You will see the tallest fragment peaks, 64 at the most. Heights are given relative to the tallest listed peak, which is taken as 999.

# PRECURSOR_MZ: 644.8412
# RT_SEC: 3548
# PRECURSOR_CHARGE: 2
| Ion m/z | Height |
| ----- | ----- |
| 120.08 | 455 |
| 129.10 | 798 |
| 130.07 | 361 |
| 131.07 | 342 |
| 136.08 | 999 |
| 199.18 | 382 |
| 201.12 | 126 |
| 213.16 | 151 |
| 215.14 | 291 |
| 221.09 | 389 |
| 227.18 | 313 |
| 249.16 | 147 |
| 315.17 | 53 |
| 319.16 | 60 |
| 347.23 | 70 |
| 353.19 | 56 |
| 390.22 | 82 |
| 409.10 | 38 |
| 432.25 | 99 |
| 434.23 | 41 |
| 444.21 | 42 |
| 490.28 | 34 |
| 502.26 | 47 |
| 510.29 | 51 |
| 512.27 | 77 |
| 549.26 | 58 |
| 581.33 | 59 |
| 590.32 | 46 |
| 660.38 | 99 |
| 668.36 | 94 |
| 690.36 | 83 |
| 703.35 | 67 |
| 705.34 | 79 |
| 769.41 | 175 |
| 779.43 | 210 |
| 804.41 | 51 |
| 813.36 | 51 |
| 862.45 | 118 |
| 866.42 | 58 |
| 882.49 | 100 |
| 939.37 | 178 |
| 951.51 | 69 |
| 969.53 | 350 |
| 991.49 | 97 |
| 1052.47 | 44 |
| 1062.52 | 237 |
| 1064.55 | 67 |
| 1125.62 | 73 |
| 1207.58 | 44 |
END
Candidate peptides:
* YGVSLTSAYSLK 0.99
PTMs: none; Molecular formula: C59H93N13O19; Monoisotopic mass: 1287.6711 Da; Bonds covered: 9 of 11; Source protein: Rhoptry neck protein 2 (PF3D7_1452000, Q8IKV6); Precursor neutral mass: 1287.668 Da; Residues whose order the peaks leave open: S10-K12
What each peak is:
- y1-H2O, 129.10
- imm(Y), 136.08
- b2, 221.09
- y3, 347.23
- b5-H2O, 502.26
- y4, 510.29
- y5, 581.33
- y6, 668.36
- b7-H2O, 690.36
- y7, 769.41
- y8, 882.49
- y9-H2O, 951.51
- y9, 969.53
- y11, 1125.62
Probably co-isolated: ILAESDGIMIAR, 2+, precursor 644.85. Ions: b2 227.18, y4 490.28, y8 862.45, y9 991.49, y10 1062.52

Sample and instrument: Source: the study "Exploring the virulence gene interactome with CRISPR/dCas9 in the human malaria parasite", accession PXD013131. Species: Plasmodium falciparum 3D7. Conditions of this sample: strain: 3D7. The proteins had been digested by trypsin. Measured on Q Exactive HF-X (HCD).